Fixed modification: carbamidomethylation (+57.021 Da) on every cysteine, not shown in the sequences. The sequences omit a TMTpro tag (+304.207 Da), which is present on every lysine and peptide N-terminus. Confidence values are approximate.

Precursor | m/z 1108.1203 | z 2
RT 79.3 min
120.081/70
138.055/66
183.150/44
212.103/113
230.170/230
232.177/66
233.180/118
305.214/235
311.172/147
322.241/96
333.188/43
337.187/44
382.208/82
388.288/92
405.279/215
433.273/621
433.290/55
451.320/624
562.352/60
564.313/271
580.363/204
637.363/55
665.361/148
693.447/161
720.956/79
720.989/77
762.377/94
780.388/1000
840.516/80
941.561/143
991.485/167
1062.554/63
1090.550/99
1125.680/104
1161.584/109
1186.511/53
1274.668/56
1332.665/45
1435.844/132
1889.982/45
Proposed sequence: QMTDPNVALTFLEK [99%]
PTMs: only the fixed ones
Elemental formula: C87[13C]14H165N19[15N]4O29S
Mass error: +2.0 ppm
Intensity explained: 81%
Bonds covered: 12 of 13
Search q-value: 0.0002
Protein: 26S proteasome non-ATPase regulatory subunit 13 (Psmd13, B0BN93)
Residues: 86-99
Organism: Rattus norvegicus
Precursor neutral mass: 2214.226 Da
Order not shown by the fragments: P5-N6
Fragment matches:
m/z 451.320: y1
m/z 580.363: y2
m/z 693.447: y3
m/z 840.516: y4
m/z 941.561: y5
m/z 1125.680: y7
m/z 1435.844: y10
m/z 433.273: b1
m/z 564.313: b2
m/z 665.361: b3
m/z 780.388: b4
m/z 991.485: b6
m/z 1090.550: b7
m/z 1161.584: b8
m/z 1274.668: b9
m/z 562.352: y2-H2O
m/z 762.377: b4-H2O
m/z 405.279: a1
m/z 637.363: a3
m/z 1062.554: a7
m/z 212.103: internal-PN
m/z 311.172: internal-PNV
m/z 382.208: internal-PNVA
m/z 120.081: imm F
m/z 305.214: tag ion

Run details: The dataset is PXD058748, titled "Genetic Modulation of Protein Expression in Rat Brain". Organism: Rattus norvegicus. Sample details: material: whole brain. Digestion enzyme: trypsin. Instrument: Orbitrap Fusion (fragmentation by HCD).